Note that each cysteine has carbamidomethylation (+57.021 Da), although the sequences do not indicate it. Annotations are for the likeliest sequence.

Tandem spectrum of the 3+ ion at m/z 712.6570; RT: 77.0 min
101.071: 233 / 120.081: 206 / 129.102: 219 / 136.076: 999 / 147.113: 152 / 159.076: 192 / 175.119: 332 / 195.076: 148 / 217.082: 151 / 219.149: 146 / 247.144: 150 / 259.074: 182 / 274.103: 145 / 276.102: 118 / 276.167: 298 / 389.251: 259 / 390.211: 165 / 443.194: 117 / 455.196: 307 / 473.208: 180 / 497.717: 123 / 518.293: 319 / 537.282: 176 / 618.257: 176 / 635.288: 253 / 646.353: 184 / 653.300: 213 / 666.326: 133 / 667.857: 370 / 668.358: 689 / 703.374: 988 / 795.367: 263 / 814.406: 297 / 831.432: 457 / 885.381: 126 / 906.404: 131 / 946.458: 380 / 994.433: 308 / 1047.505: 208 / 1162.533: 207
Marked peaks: y1 175.119 | y2 276.167 | y3 389.251 | y4 518.293 | y5 646.353 | y6 703.374 | y7 831.432 | y8 946.458 | y9 1047.505 | y10 1162.533 | b2 276.102 | b5 653.300 | y7-NH3 814.406 | b2-NH3 259.074 | b4-NH3 473.208 | b5-H2O 635.288 | b7-H2O 885.381 | a1 101.071 | internal-SA 159.076 | internal-DT 217.082 | internal-SAD 274.103 | imm(Y) 136.076
Proposed peptides:
#1 QM(ox)LTYYSADTDQGQELTR (99%)
PTMs: oxidation on M2; Formula: C89H138N24O35S; Explained intensity: 63%; Bond coverage: 12 of 17; Source protein: Uroplakin-1a (Upk1a, Q9D132); Taxon: Mus musculus; Precursor neutral mass: 2134.949 Da

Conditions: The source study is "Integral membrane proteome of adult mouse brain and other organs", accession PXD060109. Source species: Mus musculus. The sample: genotype: wild type; material: bladder; extract: integral membrane fraction (carbonate-extracted); time: adult. Peptides were generated by digestion with trypsin.